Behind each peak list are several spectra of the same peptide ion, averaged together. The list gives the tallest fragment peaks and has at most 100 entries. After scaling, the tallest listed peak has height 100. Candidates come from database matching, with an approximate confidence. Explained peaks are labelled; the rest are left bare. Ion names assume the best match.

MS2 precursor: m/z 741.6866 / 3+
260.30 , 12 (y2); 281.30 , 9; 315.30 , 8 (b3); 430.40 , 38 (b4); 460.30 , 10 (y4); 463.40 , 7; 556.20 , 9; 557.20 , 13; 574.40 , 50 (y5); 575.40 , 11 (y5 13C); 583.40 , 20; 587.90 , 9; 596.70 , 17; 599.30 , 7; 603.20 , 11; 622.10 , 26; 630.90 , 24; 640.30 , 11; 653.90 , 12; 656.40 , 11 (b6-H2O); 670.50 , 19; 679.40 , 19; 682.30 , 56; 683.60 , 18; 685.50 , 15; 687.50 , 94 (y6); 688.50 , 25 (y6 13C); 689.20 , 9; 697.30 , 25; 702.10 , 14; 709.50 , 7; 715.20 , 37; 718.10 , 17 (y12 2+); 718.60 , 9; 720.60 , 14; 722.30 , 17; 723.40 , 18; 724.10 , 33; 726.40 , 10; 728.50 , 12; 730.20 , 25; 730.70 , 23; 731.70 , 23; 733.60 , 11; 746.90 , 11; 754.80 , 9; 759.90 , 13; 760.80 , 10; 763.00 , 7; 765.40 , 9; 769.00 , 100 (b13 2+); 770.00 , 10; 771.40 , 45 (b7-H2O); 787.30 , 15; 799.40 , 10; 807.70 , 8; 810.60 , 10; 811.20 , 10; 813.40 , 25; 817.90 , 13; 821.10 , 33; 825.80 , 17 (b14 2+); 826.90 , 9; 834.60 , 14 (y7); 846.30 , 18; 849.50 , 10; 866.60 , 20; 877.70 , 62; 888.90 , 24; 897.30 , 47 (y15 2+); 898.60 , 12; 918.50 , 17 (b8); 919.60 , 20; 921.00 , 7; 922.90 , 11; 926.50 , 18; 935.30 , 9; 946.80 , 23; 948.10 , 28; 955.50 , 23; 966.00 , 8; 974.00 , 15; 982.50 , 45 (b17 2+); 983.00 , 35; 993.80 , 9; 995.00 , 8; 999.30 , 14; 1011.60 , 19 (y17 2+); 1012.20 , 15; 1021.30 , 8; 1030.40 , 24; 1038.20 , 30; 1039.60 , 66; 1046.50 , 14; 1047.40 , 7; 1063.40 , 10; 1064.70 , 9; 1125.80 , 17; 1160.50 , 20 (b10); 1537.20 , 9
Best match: SNLDPFDELEDNFLNEALK
Certainty: confident, 99%
Molecular formula: C98H147N23O36
Calculated mass: 2222.0379 Da
Intensity explained: 30%

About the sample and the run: The specimen is from Schizosaccharomyces pombe. Fragmentation technique: CID. Low-resolution MS/MS; allow 0.5 m/z on fragment masses.